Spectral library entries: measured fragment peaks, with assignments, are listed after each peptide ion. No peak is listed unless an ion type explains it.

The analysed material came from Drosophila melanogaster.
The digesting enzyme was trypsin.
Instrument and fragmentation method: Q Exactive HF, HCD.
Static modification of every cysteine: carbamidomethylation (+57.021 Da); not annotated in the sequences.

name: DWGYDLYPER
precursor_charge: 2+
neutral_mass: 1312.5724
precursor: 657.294
peaks:
  - [102.055, 4, "immonium E"]
  - [136.076, 89, "immonium Y"]
  - [159.092, 6, "immonium W"]
  - [175.119, 23, "y1"]
  - [274.119, 91, "a2"]
  - [284.103, 18, "b2-18"]
  - [302.113, 26, "b2"]
  - [336.120, 4, "int(GYD)"]
  - [359.134, 17, "b3"]
  - [384.187, 18, "y3-17"]
  - [401.213, 47, "y3"]
  - [564.282, 30, "y4"]
  - [677.364, 49, "y5"]
  - [792.387, 51, "y6"]
  - [955.453, 21, "y7"]
  - [1012.473, 100, "y8"]
ID confidence: 99%

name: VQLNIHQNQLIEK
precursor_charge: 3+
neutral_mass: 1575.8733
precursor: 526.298
peaks:
  - [110.072, 54, "immonium H"]
  - [129.103, 60, "y1-18"]
  - [130.087, 48, "y1-17"]
  - [147.113, 53, "y1"]
  - [200.140, 24, "a2"]
  - [211.108, 39, "b2-17"]
  - [228.135, 100, "b2"]
  - [243.135, 9, "int(IE)"]
  - [258.145, 60, "y2-18"]
  - [276.156, 60, "y2"]
  - [356.193, 9, "int(QLN)"]
  - [389.239, 24, "y3"]
  - [469.277, 8, "int(QLNI)"]
  - [505.275, 65, "y8^2+"]
  - [561.822, 8, "y9^2+"]
  - [618.841, 28, "y10^2+"]
  - [675.382, 49, "y11^2+"]
  - [730.404, 26, "y12-18^2+"]
  - [730.900, 53, "y12-17^2+"]
  - [739.416, 10, "y12^2+"]
  - [744.423, 29, "y6"]
  - [855.458, 8, "y7-17"]
  - [872.483, 39, "y7"]
  - [1009.544, 60, "y8"]
ID confidence: 99%

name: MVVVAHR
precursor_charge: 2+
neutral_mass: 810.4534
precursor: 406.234
peaks:
  - [72.082, 29, "immonium V"]
  - [104.053, 35, "immonium M"]
  - [110.072, 4, "immonium H"]
  - [175.119, 24, "y1"]
  - [203.122, 100, "a2"]
  - [231.116, 39, "b2"]
  - [291.181, 5, "y5^2+"]
  - [295.154, 3, "y2-17"]
  - [312.177, 3, "y2"]
  - [330.185, 9, "b3"]
  - [340.715, 4, "y6^2+"]
  - [383.217, 28, "y3"]
  - [482.284, 21, "y4"]
  - [581.354, 36, "y5"]
ID confidence: 99%

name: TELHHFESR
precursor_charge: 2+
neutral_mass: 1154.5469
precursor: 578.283
peaks:
  - [86.097, 28, "immonium L/I"]
  - [110.072, 100, "immonium H"]
  - [158.093, 8, "y1-17"]
  - [175.120, 43, "y1"]
  - [203.103, 11, "a2"]
  - [231.098, 23, "b2"]
  - [338.164, 30, "y5^2+"]
  - [391.193, 7, "y3"]
  - [406.693, 45, "y6^2+"]
  - [463.237, 7, "y7^2+"]
  - [481.238, 12, "b4"]
  - [538.264, 44, "y4"]
  - [569.269, 12, "precursor-18^2+"]
  - [675.321, 82, "y5"]
  - [812.375, 24, "y6"]
ID confidence: 99%

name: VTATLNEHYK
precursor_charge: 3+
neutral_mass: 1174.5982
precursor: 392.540
peaks:
  - [84.045, 5, "immonium E-18"]
  - [84.082, 36, "immonium K-17"]
  - [86.097, 100, "immonium L/I"]
  - [110.072, 23, "immonium H"]
  - [129.102, 50, "y1-18"]
  - [130.086, 29, "y1-17"]
  - [136.076, 23, "immonium Y"]
  - [147.113, 44, "y1"]
  - [173.129, 41, "a2"]
  - [183.113, 5, "b2-18"]
  - [201.124, 16, "b2"]
  - [310.176, 13, "y2"]
  - [381.152, 11, "int(NEH)"]
  - [402.207, 7, "y6^2+"]
  - [447.236, 17, "y3"]
  - [452.733, 11, "y7^2+"]
  - [576.279, 5, "y4"]
  - [673.295, 6, "y5-17"]
  - [690.324, 33, "y5"]
  - [803.409, 20, "y6"]
  - [904.459, 19, "y7"]
ID confidence: 99%